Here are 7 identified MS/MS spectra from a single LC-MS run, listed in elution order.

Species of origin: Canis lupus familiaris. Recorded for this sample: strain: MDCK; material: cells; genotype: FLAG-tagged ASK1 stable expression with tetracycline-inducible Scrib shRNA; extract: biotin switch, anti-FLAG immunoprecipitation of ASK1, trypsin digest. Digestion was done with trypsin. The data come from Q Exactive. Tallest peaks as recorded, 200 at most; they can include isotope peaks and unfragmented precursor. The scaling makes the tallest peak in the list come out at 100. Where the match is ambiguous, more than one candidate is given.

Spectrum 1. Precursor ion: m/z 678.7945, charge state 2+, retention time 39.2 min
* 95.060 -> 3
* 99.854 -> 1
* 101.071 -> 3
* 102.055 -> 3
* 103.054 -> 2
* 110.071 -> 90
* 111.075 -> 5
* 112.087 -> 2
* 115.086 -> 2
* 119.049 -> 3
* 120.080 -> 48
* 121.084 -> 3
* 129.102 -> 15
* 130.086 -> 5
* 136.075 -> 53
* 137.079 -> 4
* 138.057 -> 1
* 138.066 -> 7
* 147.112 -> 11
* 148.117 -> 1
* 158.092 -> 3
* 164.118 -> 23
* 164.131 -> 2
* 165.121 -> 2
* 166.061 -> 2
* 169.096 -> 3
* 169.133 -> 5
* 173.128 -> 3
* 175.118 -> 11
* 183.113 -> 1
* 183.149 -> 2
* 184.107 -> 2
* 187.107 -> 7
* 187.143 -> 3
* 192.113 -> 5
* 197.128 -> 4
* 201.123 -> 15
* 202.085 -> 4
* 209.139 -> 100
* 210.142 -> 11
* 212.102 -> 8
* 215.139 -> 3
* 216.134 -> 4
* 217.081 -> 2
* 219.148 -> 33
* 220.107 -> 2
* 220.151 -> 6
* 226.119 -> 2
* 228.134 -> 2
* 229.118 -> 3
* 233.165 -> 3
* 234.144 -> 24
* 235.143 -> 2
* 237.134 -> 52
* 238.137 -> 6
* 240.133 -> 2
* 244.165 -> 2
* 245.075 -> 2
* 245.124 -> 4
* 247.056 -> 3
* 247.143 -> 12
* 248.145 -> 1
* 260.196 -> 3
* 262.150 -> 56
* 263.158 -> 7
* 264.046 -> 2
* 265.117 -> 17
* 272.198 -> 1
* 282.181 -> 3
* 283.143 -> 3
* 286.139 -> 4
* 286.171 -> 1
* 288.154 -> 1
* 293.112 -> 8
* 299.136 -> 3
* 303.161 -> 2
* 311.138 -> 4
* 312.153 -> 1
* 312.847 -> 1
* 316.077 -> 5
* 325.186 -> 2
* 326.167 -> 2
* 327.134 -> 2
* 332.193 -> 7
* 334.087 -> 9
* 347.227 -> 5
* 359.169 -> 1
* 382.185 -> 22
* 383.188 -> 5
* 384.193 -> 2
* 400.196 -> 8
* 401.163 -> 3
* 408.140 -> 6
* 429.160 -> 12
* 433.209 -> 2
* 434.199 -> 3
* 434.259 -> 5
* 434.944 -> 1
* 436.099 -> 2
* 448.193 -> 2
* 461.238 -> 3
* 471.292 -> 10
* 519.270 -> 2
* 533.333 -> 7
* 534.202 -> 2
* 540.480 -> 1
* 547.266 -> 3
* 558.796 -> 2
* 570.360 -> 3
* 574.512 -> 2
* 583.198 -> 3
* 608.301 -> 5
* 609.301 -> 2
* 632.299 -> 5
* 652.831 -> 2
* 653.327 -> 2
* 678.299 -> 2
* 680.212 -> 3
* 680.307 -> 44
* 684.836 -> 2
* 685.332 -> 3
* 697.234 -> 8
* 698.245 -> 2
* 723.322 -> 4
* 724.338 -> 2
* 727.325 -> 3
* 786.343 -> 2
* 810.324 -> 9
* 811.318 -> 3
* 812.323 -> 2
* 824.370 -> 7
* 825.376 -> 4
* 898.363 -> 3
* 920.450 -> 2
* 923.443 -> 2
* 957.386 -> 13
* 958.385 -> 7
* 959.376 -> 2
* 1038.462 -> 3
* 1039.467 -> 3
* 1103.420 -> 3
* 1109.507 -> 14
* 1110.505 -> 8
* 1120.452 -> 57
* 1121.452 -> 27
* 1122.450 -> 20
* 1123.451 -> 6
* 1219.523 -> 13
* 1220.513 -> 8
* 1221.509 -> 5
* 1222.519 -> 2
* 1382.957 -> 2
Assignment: HVYFINC[+45.9877]GDSR
Match confidence: 0.90
Peak annotations: 175.118 y1, 262.150 y2, 434.199 y4, 583.198 y5, 697.234 y6, 810.324 y7, 957.386 y8, 1120.452 y9, 1219.523 y10, 237.134 b2, 400.196 b3, 547.266 b4, 158.092 y1-NH3, 245.124 y2-NH3, 359.169 y3-H2O, 1103.420 y9-NH3, 382.185 b3-H2O, 209.139 a2, 519.270 a4, 228.134 internal IN, 264.046 internal NC[+45.9877], 283.143 internal YF-CO, 311.138 internal YF, 110.071 Imm-H, 112.087 Imm-R-NH3, 120.080 Imm-F, 136.075 Imm-Y, 111.075 Imm-H isotope, 121.084 Imm-F isotope, 137.079 Imm-Y isotope, 210.142 a2 isotope, 238.137 b2 isotope, 383.188 b3-H2O isotope, 384.193 b3-H2O 2nd isotope, 958.385 y8 isotope, 1121.452 y9 isotope, 1122.450 y9 2nd isotope, 1123.451 y9 3rd isotope

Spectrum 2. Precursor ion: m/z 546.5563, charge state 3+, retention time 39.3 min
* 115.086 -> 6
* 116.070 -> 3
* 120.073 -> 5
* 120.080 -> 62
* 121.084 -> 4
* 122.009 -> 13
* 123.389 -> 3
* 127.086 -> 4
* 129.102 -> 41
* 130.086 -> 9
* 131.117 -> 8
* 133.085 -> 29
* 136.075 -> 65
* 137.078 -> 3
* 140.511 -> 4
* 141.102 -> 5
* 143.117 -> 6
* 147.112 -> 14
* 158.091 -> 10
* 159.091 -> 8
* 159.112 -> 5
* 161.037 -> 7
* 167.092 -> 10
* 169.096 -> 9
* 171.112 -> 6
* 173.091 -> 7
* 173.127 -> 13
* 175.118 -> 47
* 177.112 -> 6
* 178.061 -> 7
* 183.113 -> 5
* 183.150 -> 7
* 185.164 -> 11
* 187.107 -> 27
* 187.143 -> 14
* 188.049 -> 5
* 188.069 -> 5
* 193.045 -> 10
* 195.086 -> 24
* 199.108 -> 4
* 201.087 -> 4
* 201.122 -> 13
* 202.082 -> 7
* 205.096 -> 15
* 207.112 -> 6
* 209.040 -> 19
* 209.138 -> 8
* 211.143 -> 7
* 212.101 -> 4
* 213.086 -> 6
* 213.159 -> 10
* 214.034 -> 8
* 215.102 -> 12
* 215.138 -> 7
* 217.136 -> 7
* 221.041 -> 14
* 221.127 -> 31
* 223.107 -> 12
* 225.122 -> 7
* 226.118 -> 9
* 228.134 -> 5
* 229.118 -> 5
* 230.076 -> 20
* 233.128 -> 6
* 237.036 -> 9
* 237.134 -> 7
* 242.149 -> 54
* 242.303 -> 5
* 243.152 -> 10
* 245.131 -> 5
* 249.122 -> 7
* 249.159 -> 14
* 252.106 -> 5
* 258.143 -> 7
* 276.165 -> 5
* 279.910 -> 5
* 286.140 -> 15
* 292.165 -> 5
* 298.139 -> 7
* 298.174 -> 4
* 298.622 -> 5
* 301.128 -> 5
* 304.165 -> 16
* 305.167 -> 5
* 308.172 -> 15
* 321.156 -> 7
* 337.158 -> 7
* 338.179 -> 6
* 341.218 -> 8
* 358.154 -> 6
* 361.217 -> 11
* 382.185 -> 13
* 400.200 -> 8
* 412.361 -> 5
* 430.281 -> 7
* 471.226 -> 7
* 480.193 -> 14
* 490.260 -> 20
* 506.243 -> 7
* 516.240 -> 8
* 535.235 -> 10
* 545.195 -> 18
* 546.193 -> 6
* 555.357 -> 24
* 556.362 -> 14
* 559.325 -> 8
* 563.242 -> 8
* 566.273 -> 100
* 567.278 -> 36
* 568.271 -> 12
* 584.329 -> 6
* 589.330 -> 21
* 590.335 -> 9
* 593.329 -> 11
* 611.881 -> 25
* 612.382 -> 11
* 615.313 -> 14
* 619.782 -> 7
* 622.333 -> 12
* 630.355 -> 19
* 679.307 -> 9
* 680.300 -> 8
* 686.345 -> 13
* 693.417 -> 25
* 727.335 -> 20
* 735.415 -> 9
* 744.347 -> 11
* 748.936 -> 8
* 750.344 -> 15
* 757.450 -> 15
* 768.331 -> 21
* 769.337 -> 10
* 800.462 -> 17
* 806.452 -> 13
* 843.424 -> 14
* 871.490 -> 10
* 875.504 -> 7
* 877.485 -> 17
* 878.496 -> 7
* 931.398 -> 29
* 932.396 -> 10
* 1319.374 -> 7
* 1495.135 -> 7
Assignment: C[+45.9877]SYLGHYSDPMYR
Match confidence: 0.90
Peak annotations: 175.118 y1, 338.179 y2, 566.273 y4, 768.331 y6, 931.398 y7, 563.242 y9^2+, 619.782 y10^2+, 237.036 b2, 158.091 y1-NH3, 321.156 y2-NH3, 122.009 a1, 209.040 a2, 308.172 internal LGH, 136.075 Imm-Y, 137.078 Imm-Y isotope, 567.278 y4 isotope, 769.337 y6 isotope, 932.396 y7 isotope

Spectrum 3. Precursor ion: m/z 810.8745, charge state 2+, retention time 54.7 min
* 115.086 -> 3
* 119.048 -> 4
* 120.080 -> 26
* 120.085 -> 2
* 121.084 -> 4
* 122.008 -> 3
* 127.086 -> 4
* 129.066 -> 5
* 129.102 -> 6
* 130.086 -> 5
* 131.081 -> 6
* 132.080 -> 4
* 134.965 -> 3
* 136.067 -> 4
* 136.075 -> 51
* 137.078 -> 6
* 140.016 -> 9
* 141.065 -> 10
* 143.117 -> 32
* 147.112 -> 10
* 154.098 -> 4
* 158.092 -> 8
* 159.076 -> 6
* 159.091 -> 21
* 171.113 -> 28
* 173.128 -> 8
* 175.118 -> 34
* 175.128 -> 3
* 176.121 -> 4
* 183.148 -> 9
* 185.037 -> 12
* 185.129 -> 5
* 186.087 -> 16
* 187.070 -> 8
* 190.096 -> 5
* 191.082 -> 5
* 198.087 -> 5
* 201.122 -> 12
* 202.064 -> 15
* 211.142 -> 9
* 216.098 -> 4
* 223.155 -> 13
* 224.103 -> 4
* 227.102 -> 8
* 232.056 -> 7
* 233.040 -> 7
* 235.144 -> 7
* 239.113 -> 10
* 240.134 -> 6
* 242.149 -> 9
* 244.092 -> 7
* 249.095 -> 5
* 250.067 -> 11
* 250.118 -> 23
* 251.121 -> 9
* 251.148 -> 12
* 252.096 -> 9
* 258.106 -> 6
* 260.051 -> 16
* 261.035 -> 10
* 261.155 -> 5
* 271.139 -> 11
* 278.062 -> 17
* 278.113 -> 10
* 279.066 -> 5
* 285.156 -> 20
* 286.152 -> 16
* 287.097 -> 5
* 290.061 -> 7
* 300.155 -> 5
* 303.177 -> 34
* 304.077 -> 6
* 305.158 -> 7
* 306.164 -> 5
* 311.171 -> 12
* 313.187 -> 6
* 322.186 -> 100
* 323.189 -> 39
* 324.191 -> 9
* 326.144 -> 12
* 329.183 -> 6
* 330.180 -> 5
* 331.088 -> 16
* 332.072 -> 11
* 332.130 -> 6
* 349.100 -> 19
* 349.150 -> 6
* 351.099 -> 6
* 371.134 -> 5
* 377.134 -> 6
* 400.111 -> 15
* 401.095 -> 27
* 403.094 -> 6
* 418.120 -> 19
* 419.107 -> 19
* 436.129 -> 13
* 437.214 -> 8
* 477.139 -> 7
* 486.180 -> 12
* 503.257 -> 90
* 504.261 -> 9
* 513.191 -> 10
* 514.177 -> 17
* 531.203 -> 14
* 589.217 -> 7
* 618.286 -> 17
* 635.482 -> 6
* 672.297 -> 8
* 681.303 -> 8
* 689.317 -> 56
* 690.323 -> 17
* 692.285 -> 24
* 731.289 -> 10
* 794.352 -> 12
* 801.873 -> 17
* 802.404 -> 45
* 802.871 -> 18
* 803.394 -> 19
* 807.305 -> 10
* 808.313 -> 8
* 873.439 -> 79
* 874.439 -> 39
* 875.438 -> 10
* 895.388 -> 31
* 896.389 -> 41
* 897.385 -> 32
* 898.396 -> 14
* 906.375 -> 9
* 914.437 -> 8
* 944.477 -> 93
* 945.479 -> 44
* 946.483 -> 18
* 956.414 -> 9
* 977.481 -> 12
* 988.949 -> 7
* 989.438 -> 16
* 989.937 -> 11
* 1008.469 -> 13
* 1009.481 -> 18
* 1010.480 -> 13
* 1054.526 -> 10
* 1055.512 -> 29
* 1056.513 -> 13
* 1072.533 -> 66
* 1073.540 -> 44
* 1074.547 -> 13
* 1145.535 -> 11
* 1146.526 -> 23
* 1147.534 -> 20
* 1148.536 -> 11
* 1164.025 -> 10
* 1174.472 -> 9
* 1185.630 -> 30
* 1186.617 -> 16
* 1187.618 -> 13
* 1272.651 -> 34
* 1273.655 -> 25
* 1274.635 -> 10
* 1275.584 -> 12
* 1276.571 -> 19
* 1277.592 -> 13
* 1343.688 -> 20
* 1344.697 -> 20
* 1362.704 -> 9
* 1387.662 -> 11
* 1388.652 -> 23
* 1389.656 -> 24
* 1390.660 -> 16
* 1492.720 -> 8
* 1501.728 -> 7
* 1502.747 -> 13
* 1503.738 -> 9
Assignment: QC[+45.9877]ASLQAAIADAEQR
Match confidence: 0.90
Peak annotations: 175.118 y1, 303.177 y2, 503.257 y4, 618.286 y5, 689.317 y6, 802.404 y7, 873.439 y8, 944.477 y9, 1072.533 y10, 1185.630 y11, 1272.651 y12, 1343.688 y13, 278.062 b2, 349.100 b3, 436.129 b4, 158.092 y1-NH3, 286.152 y2-NH3, 672.297 y6-NH3, 1054.526 y10-H2O, 1055.512 y10-NH3, 260.051 b2-H2O, 261.035 b2-NH3, 331.088 b3-H2O, 332.072 b3-NH3, 418.120 b4-H2O, 419.107 b4-NH3, 531.203 b5-H2O, 731.289 b7-NH3, 250.067 a2, 801.873 precursor-H2O^2+, 131.081 internal AS-CO, 141.065 internal AS-H2O, 159.076 internal AS, 173.128 internal SL-CO, 185.129 internal AI, 187.070 internal AD, 201.122 internal SL, 242.149 internal LQ, 258.106 internal EQ, 271.139 internal QAA, 300.155 internal IAD, 311.171 internal SLQ-H2O, 313.187 internal LQA, 329.183 internal SLQ, 176.121 y1 isotope, 279.066 b2 isotope, 504.261 y4 isotope, 690.323 y6 isotope, 874.439 y8 isotope, 875.438 y8 2nd isotope, 945.479 y9 isotope, 946.483 y9 2nd isotope, 1056.513 y10-NH3 isotope, 1073.540 y10 isotope, 1074.547 y10 2nd isotope, 1273.655 y12 isotope, 1344.697 y13 isotope

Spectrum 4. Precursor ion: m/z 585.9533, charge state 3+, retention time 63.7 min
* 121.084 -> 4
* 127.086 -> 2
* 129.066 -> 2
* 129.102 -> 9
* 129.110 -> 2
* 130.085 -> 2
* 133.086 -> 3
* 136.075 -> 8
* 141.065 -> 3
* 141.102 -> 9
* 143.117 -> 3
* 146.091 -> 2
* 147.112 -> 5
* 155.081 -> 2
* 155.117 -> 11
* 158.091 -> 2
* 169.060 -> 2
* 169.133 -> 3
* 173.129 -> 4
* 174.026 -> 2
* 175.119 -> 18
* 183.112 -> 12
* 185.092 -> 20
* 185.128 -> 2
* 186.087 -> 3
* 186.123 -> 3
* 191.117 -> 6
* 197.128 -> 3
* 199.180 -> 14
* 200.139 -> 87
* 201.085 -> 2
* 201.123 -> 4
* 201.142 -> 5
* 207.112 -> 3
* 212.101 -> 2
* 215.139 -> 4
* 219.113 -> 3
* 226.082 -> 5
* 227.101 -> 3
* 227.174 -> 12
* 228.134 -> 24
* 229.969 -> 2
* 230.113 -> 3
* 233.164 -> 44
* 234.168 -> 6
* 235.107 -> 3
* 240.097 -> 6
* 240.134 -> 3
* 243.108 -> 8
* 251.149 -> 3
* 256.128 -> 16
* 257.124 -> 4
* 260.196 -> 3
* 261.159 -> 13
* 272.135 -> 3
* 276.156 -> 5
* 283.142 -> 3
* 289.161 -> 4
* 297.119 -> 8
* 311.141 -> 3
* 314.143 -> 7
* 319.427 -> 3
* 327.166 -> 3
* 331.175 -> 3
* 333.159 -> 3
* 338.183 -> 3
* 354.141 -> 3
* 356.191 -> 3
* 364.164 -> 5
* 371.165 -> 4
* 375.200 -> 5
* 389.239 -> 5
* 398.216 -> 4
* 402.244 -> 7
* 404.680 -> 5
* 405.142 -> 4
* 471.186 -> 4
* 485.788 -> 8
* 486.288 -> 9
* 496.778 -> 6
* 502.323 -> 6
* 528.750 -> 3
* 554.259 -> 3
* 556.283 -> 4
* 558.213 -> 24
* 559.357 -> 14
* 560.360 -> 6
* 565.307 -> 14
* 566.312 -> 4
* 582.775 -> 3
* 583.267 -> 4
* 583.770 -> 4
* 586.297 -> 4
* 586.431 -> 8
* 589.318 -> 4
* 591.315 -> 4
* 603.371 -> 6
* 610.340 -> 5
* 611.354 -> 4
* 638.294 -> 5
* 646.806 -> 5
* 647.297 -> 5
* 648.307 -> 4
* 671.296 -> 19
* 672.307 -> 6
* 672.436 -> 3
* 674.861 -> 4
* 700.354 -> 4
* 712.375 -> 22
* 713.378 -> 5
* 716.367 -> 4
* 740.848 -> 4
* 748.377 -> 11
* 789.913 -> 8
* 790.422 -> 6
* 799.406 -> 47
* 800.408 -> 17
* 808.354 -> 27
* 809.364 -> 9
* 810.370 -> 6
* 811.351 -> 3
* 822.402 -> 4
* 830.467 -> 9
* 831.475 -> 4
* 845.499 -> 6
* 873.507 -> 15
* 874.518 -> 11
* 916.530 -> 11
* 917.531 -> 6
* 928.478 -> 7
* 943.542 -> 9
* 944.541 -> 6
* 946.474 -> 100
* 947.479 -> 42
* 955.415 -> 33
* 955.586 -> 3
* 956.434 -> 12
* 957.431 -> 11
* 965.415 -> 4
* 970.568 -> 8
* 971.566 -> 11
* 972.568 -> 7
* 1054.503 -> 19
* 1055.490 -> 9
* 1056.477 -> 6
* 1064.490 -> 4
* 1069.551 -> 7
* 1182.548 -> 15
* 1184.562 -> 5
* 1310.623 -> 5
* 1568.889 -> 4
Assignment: LFANQQVFHISC[+45.9877]FR
Match confidence: 0.90
Peak annotations: 175.119 y1, 471.186 y3, 558.213 y4, 671.296 y5, 808.354 y6, 404.680 y6^2+, 955.415 y7, 1054.503 y8, 1182.548 y9, 1310.623 y10, 261.159 b2, 158.091 y1-NH3, 582.775 y9-H2O^2+, 583.267 y9-NH3^2+, 646.806 y10-H2O^2+, 647.297 y10-NH3^2+, 556.283 b5-H2O, 591.315 b10-NH3^2+, 233.164 a2, 314.143 internal ANQ, 356.191 internal QQV, 371.165 internal NQQ, 375.200 internal QVF, 398.216 internal FHI, 234.168 a2 isotope, 583.770 y9-NH3^2+ isotope, 809.364 y6 isotope, 810.370 y6 2nd isotope

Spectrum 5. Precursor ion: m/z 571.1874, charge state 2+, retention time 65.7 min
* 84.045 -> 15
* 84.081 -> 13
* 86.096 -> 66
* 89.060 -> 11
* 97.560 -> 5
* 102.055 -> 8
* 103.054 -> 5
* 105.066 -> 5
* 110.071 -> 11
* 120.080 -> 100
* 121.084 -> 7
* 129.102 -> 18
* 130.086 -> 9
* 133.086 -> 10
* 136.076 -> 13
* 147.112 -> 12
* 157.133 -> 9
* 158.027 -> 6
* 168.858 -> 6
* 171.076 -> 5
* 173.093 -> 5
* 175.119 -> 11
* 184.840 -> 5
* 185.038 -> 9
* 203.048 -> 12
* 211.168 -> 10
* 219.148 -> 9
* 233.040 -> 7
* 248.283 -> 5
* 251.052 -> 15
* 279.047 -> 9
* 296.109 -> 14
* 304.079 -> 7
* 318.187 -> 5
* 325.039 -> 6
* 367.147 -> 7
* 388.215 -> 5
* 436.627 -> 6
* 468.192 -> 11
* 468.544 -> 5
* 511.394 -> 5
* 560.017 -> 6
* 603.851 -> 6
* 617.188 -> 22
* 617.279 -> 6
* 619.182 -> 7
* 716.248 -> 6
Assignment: EC[+45.9877]FVC[+45.9877]TAC[+45.9877]K
Match confidence: 0.90
Peak annotations: 147.112 y1, 296.109 y2, 367.147 y3, 468.192 y4, 617.188 y5, 716.248 y6, 279.047 b2, 129.102 y1-H2O, 130.086 y1-NH3, 102.055 a1, 251.052 a2, 84.045 Imm-E-H2O, 84.081 Imm-K-NH3, 120.080 Imm-F, 121.084 Imm-F isotope

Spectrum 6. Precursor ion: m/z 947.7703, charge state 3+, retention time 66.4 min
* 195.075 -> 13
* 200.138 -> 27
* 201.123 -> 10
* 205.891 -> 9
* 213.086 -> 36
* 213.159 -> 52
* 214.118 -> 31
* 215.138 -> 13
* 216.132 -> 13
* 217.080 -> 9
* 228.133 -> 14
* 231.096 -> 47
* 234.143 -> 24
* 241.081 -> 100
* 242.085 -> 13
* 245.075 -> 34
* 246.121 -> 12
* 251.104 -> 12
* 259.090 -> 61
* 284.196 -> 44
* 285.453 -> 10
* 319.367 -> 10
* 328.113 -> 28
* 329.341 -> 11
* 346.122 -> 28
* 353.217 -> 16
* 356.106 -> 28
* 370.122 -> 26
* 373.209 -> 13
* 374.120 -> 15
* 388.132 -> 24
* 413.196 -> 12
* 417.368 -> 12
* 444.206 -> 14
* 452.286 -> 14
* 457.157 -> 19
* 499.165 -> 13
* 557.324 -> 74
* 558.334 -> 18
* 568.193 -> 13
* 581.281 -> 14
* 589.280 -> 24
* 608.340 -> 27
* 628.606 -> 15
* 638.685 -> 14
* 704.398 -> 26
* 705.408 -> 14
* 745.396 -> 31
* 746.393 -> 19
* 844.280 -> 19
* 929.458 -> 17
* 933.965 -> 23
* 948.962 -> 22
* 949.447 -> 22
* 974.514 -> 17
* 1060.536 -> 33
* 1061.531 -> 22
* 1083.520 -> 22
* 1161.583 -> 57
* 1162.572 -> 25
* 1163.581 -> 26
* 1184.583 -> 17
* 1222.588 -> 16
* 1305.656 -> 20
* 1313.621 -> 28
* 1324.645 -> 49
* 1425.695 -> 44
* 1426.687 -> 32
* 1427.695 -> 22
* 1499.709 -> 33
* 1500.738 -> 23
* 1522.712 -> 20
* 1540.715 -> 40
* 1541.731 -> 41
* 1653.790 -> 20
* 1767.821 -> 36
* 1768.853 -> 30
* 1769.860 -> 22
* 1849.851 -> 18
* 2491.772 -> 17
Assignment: EEEEDETLVNLDTYTSDLHFQVSK
Match confidence: 0.99
Modifications: none
Formula: C122H185N29O49
Bond coverage: 12 of 23
Peak annotations: 234.143 y2, 608.340 y5, 745.396 y6, 1060.536 y9, 1161.583 y10, 1324.645 y11, 1425.695 y12, 1540.715 y13, 1653.790 y14, 933.965 y16^2+, 259.090 b2, 388.132 b3, 216.132 y2-H2O, 1522.712 y13-H2O, 241.081 b2-H2O, 370.122 b3-H2O, 499.165 b4-H2O, 844.280 b7-H2O, 231.096 a2, 200.138 internal NL-CO, 213.159 internal LV, 214.118 internal VN, 215.138 internal TL, 217.080 internal DT, 228.133 internal NL, 245.075 internal ED, 328.113 internal DET-H2O, 346.122 internal DET, 356.106 internal EED-H2O, 374.120 internal EED, 444.206 internal NLDT, 242.085 b2-H2O isotope, 746.393 y6 isotope, 1061.531 y9 isotope, 1426.687 y12 isotope, 1427.695 y12 2nd isotope, 1541.731 y13 isotope

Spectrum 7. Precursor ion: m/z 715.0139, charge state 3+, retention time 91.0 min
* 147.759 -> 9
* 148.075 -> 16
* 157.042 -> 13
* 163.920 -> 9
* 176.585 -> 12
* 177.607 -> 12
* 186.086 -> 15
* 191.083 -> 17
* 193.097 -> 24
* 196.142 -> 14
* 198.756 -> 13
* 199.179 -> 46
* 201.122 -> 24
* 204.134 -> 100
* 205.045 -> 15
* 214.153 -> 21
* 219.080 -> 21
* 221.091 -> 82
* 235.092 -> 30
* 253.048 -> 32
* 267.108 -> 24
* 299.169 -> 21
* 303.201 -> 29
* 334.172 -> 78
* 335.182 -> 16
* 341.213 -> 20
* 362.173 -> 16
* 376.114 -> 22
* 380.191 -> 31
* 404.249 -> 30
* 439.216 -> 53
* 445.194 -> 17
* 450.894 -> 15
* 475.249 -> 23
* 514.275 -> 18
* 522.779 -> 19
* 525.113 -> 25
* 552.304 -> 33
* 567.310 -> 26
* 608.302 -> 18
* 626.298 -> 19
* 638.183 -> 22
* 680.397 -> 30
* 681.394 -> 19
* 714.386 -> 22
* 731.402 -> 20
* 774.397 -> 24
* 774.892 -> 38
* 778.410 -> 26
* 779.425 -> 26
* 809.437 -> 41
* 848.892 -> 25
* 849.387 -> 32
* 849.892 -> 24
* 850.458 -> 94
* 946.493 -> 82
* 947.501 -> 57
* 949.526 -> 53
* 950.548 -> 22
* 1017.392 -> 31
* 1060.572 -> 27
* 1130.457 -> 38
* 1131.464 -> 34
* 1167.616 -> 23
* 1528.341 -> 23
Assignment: YGIIC[+45.9877]MEDLIHEIYTVGK
Match confidence: 0.90
Peak annotations: 204.134 y2, 303.201 y3, 404.249 y4, 567.310 y5, 680.397 y6, 809.437 y7, 946.493 y8, 774.397 y13^2+, 848.892 y14^2+, 221.091 b2, 334.172 b3, 193.097 a2, 376.114 internal MED, 380.191 internal IHE, 525.113 internal C[+45.9877]MED, 774.892 y13^2+ isotope, 849.387 y14^2+ isotope, 849.892 y14^2+ 2nd isotope, 947.501 y8 isotope
Probable co-eluting peptide: QIKPYTLMSMVANLLYEK [z=3] - 439.216 y3, 552.304 y4, 731.402 b6, 779.425 y6, 850.458 y7, 949.526 y8